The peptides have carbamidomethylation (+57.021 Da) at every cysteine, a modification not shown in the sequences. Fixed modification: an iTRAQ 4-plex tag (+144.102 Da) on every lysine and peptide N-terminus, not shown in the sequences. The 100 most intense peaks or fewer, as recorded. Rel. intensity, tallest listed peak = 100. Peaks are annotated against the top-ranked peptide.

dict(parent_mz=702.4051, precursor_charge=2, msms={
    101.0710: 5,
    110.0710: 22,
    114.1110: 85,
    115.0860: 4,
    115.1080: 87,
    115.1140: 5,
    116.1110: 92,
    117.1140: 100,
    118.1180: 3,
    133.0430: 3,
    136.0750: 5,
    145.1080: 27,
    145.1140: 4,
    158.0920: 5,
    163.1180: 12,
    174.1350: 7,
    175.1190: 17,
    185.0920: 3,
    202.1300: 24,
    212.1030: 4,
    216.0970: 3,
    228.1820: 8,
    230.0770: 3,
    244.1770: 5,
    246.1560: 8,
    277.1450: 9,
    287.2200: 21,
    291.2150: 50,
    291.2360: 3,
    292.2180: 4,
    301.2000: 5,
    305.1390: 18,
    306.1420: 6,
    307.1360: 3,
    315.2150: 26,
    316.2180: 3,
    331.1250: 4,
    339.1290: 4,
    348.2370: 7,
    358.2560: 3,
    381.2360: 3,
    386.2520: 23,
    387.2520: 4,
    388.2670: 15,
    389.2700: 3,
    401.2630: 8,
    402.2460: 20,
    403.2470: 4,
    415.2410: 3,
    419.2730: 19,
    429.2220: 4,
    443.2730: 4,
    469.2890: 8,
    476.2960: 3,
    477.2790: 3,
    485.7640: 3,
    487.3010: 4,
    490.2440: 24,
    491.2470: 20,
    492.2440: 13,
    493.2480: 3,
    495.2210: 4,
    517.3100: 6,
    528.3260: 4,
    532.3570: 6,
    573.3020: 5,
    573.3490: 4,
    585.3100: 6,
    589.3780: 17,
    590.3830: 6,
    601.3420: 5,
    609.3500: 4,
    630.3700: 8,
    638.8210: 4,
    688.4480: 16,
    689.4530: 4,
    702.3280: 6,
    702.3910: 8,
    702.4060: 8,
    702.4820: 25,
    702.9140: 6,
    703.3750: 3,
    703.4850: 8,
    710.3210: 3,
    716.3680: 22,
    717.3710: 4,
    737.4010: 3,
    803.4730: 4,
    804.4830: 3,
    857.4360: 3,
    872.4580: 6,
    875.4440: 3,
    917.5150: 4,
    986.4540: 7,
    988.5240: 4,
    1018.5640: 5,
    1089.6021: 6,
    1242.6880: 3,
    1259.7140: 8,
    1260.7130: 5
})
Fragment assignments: 291.2150 = y1 | 419.2730 = y2 | 532.3570 = y3 | 589.3780 = y4 | 688.4480 = y5 | 803.4730 = y6 | 917.5150 = y7 | 1018.5640 = y8 | 1089.6021 = y9 | 202.1300 = b1 | 315.2150 = b2 | 386.2520 = b3 | 487.3010 = b4 | 601.3420 = b5 | 716.3680 = b6 | 872.4580 = b8 | 401.2630 = y2-18 | 469.2890 = b4-18 | 174.1350 = a1 | 287.2200 = a2 | 358.2560 = a3 | 573.3490 = a5 | 702.4060 = parent^2 | 216.0970 = internal TN | 230.0770 = internal ND | 331.1250 = internal TND | 101.0710 = immonium Q | 145.1080 = whole tag | 114.1110 = reporter | 115.1080 = reporter | 115.1140 = reporter | 116.1110 = reporter | 117.1140 = reporter | 118.1180 = reporter isotope | 292.2180 = y1 isotope | 316.2180 = b2 isotope | 387.2520 = b3 isotope | 590.3830 = y4 isotope | 689.4530 = y5 isotope | 702.9140 = parent^2 isotope | 717.3710 = b6 isotope | 804.4830 = y6 isotope
Candidate sequences: {"GIATNDVGIQK": "99%"}
Mods: only the fixed ones
Elemental formula: C55[13C]6H106N16[15N]2O19
Theoretical neutral mass: 1402.8024 Da
Mass error: -4.8 ppm
Matched intensity: 65%
Cleavages seen: 10 of 10
Protein's organism: Mus musculus
Observed mass: 1402.796 Da
Stretches of unproven order: none

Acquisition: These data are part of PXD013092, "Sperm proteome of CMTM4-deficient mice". The sample was prepared from Mus musculus. Sample conditions: material: sperm; itraq mix: Cmtm4 knockout and wild type. The protease here was trypsin. The measurements were made on Q Exactive.